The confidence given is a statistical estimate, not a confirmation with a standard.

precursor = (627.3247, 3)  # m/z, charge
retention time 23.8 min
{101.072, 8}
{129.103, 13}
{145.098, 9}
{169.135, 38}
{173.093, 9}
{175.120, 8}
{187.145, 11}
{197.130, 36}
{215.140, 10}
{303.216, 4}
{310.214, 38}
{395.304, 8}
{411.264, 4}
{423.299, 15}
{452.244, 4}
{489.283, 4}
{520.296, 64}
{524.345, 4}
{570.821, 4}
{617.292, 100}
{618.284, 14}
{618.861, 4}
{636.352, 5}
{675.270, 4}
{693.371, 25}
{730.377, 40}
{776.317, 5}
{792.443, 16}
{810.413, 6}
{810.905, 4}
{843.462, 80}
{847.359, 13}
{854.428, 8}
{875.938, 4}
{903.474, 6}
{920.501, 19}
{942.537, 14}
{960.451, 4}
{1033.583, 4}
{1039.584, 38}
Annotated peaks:
175.120: y1
303.216: y2
489.283: y4
636.352: y5
693.371: y6
792.443: y7
920.501: y8
1033.583: y9
854.428: y16^2
173.093: b2
776.317: b8
847.359: b9
960.451: b10
903.474: y8-NH3
452.244: y8-NH3^2
145.098: a2
101.072: imm. Q
Sequence: TAAT(-18.01)DGYNAIQVGFGEKR
Confidence: 50%
Close rivals: TAATD(-18.01)GYNAIQVGFGEKR, 35%
From protein: Large ribosomal subunit protein uL3 (rplC, A0A8S0WWA4) | Organism: Acididesulfobacillus acetoxydans | Precursor neutral mass: 1878.952 Da

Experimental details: Organism(s): Acididesulfobacillus acetoxydans. Sample details: strain: DSM 29876; material: cells; medium: anoxic basal medium with glycerol and yeast extract; time: mid-exponential phase; treatment: sulfate as electron acceptor (20 mM sulfate). The proteins had been digested by trypsin. MS instrument: Orbitrap Exploris 480 | fragmentation: HCD.